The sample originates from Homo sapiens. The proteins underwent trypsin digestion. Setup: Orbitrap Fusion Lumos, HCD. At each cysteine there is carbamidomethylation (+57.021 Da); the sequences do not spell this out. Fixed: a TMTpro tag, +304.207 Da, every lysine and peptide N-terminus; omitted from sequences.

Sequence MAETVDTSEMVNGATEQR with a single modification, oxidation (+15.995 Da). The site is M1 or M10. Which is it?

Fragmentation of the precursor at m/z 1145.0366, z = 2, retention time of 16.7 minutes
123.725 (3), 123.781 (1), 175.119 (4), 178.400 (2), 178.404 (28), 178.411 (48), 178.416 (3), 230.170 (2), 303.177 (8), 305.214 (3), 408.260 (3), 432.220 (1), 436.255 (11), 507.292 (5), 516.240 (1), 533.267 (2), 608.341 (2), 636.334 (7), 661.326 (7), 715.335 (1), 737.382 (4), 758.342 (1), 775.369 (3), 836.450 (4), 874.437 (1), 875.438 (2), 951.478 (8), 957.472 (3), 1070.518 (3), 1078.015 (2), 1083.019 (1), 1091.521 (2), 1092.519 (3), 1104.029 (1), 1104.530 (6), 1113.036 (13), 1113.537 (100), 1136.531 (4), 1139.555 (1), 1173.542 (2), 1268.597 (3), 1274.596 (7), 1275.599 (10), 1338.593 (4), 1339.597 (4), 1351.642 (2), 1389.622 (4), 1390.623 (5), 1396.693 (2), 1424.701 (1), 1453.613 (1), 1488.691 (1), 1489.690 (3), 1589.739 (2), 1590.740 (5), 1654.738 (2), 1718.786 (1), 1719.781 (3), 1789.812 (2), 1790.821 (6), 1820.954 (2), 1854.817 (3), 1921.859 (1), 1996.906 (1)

The modification lies on M10, hence MAETVDTSEM[+15.9949]VNGATEQR. b1+ at 436.255, b3+ at 636.334 and b6+ at 951.478 can be matched with the modification on M10, but not with it on M1.

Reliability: confident
Ions assigned: y1+ = 175.119, y2+ = 303.177, cleaved tag = 305.214, a1+ = 408.260, y3+ = 432.220, b1+ = 436.255, b2+ = 507.292, y4-NH3+ = 516.240, y4+ = 533.267, a3+ = 608.341, b3+ = 636.334, y6+ = 661.326, b4+ = 737.382, y7-NH3+ = 758.342, y7+ = 775.369, b5+ = 836.450, y8+ = 874.437, b6+ = 951.478, y9-CH4SO+ = 957.472, precursor-CH4SO++ = 1113.036, precursor-NH3++ = 1136.531, b8+ = 1139.555, y11-CH4SO+ = 1173.542, b9+ = 1268.597, y12-CH4SO+ = 1274.596, y12-CH4SO+ M+1 = 1275.599, y12+ = 1338.593, y12+ M+1 = 1339.597, b10-CH4SO+ = 1351.642, y13-CH4SO+ = 1389.622, y13-CH4SO+ M+1 = 1390.623, y13+ = 1453.613, y14-CH4SO+ = 1488.691, y15-CH4SO+ = 1589.739, y16-CH4SO+ = 1718.786, y17-CH4SO+ = 1789.812